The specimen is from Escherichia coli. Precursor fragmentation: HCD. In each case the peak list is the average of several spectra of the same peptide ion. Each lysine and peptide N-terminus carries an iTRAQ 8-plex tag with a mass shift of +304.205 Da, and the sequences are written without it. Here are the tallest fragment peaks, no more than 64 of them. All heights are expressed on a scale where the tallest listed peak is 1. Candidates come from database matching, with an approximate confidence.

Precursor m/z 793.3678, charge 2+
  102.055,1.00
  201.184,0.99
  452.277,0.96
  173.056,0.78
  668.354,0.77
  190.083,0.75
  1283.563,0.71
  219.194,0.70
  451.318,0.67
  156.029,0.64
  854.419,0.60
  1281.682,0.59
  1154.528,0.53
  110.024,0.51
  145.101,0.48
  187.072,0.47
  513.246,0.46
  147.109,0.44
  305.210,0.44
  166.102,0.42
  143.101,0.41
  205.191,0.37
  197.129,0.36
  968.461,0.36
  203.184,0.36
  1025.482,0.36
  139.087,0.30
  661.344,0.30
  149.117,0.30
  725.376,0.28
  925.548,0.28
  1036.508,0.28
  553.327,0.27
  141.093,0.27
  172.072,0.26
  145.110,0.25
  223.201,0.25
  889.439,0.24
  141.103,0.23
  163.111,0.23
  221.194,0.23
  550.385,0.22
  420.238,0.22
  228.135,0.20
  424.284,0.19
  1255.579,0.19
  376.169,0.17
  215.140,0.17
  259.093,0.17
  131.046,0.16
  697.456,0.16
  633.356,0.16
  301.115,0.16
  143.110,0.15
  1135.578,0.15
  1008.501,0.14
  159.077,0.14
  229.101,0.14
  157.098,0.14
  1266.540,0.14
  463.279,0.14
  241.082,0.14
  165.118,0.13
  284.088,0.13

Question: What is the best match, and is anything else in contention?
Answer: {"FTDGENGEEING": "almost certain"}

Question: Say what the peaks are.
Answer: immonium E at 102.055, y2-H2O at 172.072, y2-NH3 at 173.056, y2 at 190.083, GEN internal at 301.115, tag ion at 305.210, a1 at 424.284, b1 at 452.277, b2 at 553.327, b3 at 668.354, b4 at 725.376, b5 at 854.419, b6 at 968.461, b7 at 1025.482, b8 at 1154.528, a9 at 1255.579, b9-NH3 at 1266.540, b9 at 1283.563

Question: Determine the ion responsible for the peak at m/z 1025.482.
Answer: m/z 1025.482 represents b7, namely the first 7 residues (FTDGENG), charge 1+.

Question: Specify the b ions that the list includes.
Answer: b1, b2, b3, b4, b5, b6, b7, b8 and b9.